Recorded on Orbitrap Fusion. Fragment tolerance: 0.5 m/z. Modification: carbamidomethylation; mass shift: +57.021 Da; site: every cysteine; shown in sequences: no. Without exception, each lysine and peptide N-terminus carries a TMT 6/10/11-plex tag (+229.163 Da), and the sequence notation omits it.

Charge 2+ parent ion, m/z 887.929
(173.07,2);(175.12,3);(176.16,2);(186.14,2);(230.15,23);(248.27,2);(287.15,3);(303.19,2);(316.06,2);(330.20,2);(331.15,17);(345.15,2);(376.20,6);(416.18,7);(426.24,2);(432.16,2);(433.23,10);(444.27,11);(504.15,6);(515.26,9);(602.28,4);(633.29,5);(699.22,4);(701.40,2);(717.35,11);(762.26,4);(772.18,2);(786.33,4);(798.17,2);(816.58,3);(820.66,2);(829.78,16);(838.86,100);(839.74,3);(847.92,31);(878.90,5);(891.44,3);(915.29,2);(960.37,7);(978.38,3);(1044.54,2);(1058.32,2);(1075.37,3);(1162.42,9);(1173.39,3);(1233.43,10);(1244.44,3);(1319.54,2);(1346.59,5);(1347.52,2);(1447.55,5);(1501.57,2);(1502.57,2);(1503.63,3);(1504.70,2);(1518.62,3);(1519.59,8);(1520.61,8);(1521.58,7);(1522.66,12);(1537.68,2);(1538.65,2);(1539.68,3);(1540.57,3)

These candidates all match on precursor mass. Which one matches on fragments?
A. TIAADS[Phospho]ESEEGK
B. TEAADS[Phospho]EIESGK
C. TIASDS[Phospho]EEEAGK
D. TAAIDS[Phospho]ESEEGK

Candidate C, TIASDS[Phospho]EEEAGK. Per candidate, the matched b and y ions number 6 for A, 10 for B, 13 for C and 4 for D.

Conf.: confident, 98%
Explained peaks: {"a1": 303.19, "b1": 331.15, "y1": 376.20, "b2-H2O": 426.24, "y2": 433.23, "b2": 444.27, "y3": 504.15, "b3": 515.26, "b4": 602.28, "y4": 633.29, "b5-H2O": 699.22, "b5": 717.35, "y5": 762.26, "b6-H3PO4": 786.33, "prec-H3PO4 2+": 838.86, "prec-H2O 2+": 878.90, "y6": 891.44, "b7-H3PO4": 915.29, "y7-H3PO4": 960.37, "b8-H3PO4": 1044.54, "y7": 1058.32, "y8-H3PO4": 1075.37, "y9-H3PO4": 1162.42, "y10-H3PO4": 1233.43, "b10-H3PO4": 1244.44, "y11-H3PO4": 1346.59, "y11-H3PO4 isotope": 1347.52}